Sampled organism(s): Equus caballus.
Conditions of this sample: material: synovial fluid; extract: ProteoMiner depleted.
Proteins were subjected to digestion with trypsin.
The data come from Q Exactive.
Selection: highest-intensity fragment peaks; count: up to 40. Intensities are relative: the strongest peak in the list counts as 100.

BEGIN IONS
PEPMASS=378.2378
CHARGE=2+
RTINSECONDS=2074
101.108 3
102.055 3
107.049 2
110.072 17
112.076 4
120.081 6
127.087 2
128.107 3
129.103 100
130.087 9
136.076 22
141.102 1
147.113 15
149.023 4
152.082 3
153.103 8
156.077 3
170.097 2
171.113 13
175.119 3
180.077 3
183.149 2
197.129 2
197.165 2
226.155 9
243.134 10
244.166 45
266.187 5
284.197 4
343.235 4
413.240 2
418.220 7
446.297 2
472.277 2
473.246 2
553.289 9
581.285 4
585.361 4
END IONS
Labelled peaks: 129.10 -> y1-H2O; 244.17 -> y2; 147.11 -> y1; 171.11 -> b2; 130.09 -> y1-NH3; 226.16 -> y2-H2O; 153.10 -> b2-H2O; 266.19 -> b3-H2O; 585.36 -> y5; 284.20 -> b3; 343.24 -> y3; 102.06 -> imm E; 101.11 -> imm K; 413.24 -> b4; 472.28 -> y4
Match: GLLEVPK, 0.50; or GILEVPK, 0.50
Leucine and isoleucine cannot be told apart here.